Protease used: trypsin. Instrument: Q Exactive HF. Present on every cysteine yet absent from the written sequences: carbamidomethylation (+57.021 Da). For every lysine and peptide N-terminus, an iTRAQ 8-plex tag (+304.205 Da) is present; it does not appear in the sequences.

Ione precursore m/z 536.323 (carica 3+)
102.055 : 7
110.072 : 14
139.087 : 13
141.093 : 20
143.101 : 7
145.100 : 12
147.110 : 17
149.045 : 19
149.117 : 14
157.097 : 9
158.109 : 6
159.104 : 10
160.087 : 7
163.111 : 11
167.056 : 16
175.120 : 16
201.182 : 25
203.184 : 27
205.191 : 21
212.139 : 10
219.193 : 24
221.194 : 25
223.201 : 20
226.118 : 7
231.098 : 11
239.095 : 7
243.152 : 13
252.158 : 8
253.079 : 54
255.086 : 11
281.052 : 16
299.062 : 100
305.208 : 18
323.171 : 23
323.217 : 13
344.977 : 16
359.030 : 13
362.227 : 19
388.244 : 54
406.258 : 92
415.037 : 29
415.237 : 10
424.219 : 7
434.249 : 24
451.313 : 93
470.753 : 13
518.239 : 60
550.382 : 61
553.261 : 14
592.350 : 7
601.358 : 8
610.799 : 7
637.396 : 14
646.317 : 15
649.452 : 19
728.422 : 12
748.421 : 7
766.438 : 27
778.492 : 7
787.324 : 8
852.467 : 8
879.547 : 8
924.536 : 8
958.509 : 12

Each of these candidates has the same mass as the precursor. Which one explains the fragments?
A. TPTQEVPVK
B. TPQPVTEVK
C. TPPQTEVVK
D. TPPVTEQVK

Best fit: C
The counts of b and y ions that match are 4 for A, 6 for B, 9 for C and 4 for D.

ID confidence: 99%
Fragment ions: 102.055: imm E, 323.171: PPQ internal, 406.258: b1, 424.219: PPQT internal, 451.313: y1, 550.382: y2, 553.261: PPQTE internal, 592.350: y8-H2O^2+, 601.358: y8^2+, 649.452: y3, 728.422: b4, 778.492: y4, 879.547: y5, 958.509: b6